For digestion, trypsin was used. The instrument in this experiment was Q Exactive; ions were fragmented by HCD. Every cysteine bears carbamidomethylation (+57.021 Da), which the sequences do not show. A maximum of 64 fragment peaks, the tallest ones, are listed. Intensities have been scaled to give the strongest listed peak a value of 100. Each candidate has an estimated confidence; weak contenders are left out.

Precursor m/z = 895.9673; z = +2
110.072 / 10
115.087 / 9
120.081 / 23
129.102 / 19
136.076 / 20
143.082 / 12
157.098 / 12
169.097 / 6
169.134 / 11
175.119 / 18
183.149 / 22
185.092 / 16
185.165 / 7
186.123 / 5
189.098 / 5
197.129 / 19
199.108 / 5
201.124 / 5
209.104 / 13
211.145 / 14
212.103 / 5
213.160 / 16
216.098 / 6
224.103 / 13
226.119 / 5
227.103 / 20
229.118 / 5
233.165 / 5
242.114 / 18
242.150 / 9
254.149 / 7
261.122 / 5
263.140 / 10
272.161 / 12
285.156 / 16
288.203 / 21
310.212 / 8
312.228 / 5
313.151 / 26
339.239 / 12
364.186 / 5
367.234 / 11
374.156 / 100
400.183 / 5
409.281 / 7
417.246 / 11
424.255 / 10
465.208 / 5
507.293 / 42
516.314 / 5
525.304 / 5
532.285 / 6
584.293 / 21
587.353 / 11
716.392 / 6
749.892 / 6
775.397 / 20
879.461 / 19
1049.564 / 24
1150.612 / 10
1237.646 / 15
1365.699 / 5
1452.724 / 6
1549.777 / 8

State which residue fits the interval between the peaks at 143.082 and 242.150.
Taking the difference yields 99.068, in agreement with valine (V), residue mass 99.068.

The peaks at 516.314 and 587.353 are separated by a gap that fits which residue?
The gap equals 71.039 and corresponds to alanine (A), which has a residue mass of 71.037.

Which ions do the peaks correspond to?
  175.119 y1 +R
  288.203 y2 +L
  417.246 y3 +E
  516.314 y4 +V
  587.353 y5 +A
  716.392 y6 +E
  879.461 y7 +Y
  1049.564 y9 +GI
  1150.612 y10 +T
  1237.646 y11 +S
  1365.699 y13 +GA
  1452.724 y14 +S
  1549.777 y15 +P
  775.397 y15^2
  143.082 b2 +AA
  242.150 b3 +V
  115.087 a2
  216.098 SGA internal
  224.103 PSG-H2O internal
  242.114 PSG internal
  254.149 TGI-H2O internal
  272.161 TGI internal
  313.151 PSGA internal
  400.183 PSGAS internal
  136.076 imm(Y)

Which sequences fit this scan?
AAVPSGASTGIYEAVELR (99%)

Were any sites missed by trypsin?
Count: 0.

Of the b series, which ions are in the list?
b2 and b3.